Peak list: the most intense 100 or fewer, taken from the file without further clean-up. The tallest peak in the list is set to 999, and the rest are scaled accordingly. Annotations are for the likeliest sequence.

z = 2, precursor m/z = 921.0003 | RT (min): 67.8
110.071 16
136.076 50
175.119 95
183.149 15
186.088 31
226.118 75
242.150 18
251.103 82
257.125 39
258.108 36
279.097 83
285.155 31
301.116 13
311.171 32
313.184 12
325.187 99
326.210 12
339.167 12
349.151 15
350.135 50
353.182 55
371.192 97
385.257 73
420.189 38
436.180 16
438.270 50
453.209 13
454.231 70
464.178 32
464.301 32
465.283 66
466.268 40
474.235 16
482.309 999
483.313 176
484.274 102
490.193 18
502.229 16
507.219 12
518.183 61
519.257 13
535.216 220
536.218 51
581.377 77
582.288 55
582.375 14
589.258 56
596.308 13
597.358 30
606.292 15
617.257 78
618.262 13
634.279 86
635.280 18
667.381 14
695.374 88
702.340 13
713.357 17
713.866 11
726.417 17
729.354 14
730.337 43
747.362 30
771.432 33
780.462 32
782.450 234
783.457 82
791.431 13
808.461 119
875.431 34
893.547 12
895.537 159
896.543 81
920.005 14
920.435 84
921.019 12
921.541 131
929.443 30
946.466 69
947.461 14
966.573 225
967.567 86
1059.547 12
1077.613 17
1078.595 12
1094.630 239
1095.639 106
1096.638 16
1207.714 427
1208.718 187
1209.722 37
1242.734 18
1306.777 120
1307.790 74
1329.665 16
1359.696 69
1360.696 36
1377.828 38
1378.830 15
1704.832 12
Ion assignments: immonium Y = 136.08; y1 = 175.12; internal-AN = 186.09; internal-LQ = 242.15; a2 = 251.10; internal-ANA = 257.13; b2 = 279.10; internal-NAV = 285.16; internal-NVP = 311.17; internal-LQA = 313.18; internal-YAN = 349.15; b3 = 350.14; y3 = 385.26; internal-YANA = 420.19; a4 = 436.18; b4 = 464.18; y4-H2O = 464.30; y4-NH3 = 465.28; y4 = 482.31; y4 iso1 = 483.31; a5 = 507.22; b5-NH3 = 518.18; b5 = 535.22; b5 iso1 = 536.22; y5 = 581.38; a6 = 606.29; b6-NH3 = 617.26; b6-NH3 iso1 = 618.26; b6 = 634.28; b6 iso1 = 635.28; b7-H2O = 729.35; b7-NH3 = 730.34; b7 = 747.36; y7 = 782.45; y7 iso1 = 783.46; b8 = 875.43; y8 = 895.54; y8 iso1 = 896.54; b9-NH3 = 929.44; b9 = 946.47; y9 = 966.57; b10 = 1059.55; y10-NH3 = 1077.61; y10 = 1094.63; y10 iso1 = 1095.64; y10 iso2 = 1096.64; y11 = 1207.71; y11 iso1 = 1208.72; y11 iso2 = 1209.72; y12 = 1306.78; y12 iso1 = 1307.79; b13 = 1359.70; b13 iso1 = 1360.70; y13 = 1377.83; y13 iso1 = 1378.83
Putative IDs:
1) DYANAVLQALSNVPPLR: 99%
Mods: none
Calculated mass: 1839.9843 Da
Error: +1.0 ppm
Explained intensity: 75%
Cleavages seen: 13 of 16
Taxon: Homo sapiens
Residues whose order the peaks leave open: D1-Y2, S11-N12, P15-L16

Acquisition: Sampled organism(s): Homo sapiens. The method of fragmentation was HCD.